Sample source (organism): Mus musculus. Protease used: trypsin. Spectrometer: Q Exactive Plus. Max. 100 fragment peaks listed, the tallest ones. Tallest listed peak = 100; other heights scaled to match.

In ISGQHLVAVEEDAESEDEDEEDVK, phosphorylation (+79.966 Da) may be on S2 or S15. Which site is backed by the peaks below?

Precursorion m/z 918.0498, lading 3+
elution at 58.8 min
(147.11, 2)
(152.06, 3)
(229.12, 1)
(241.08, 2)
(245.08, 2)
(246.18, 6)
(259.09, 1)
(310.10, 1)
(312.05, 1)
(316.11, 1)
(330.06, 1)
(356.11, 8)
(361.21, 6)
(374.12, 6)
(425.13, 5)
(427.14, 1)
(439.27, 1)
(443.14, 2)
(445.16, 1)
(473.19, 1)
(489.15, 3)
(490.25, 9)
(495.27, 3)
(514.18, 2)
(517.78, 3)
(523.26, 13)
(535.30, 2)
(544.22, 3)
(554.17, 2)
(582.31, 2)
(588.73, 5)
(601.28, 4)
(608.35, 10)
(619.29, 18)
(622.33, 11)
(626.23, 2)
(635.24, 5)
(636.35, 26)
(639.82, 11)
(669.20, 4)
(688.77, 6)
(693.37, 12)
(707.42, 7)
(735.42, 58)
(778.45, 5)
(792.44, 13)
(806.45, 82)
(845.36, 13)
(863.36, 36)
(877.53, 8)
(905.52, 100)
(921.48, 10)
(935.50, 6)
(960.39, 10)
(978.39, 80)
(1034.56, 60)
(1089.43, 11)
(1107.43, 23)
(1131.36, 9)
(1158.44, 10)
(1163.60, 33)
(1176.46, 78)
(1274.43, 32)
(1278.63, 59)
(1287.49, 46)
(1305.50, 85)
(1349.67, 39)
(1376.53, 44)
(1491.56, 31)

The modification must be on S15, not on S2, to fit b8 at 806.45, b9 at 905.52 and b10 at 1034.56. The modification sits at S15, so the peptide is ISGQHLVAVEEDAES(+79.97)EDEDEEDVK.

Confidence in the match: near certain
Marked peaks:
| m/z | ion |
|---|---|
| 147.11 | y1 |
| 246.18 | y2 |
| 361.21 | y3 |
| 490.25 | y4 |
| 619.29 | y5 |
| 863.36 | y7 |
| 978.39 | y8 |
| 1107.43 | y9 |
| 1274.43 | y10 |
| 523.26 | b5 |
| 636.35 | b6 |
| 735.42 | b7 |
| 806.45 | b8 |
| 905.52 | b9 |
| 1034.56 | b10 |
| 517.78 | b10 2+ |
| 1163.60 | b11 |
| 582.31 | b11 2+ |
| 1278.63 | b12 |
| 639.82 | b12 2+ |
| 1349.67 | b13 |
| 601.28 | y5-H2O |
| 845.36 | y7-H2O |
| 1089.43 | y9-H2O |
| 1176.46 | y10-H3PO4 |
| 588.73 | y10-H3PO4 2+ |
| 1305.50 | y11-H3PO4 |
| 1376.53 | y12-H3PO4 |
| 688.77 | y12-H3PO4 2+ |
| 1491.56 | y13-H3PO4 |
| 495.27 | a5 |
| 608.35 | a6 |
| 707.42 | a7 |
| 877.53 | a9 |
| 229.12 | internal-VE |
| 241.08 | internal-EE-H2O |
| 245.08 | internal-ED |
| 259.09 | internal-EE |
| 316.11 | internal-EDA |
| 356.11 | internal-EED-H2O |
| 374.12 | internal-EED |
| 445.16 | internal-EEDA |
| 473.19 | internal-VEED |
| 489.15 | internal-EDED |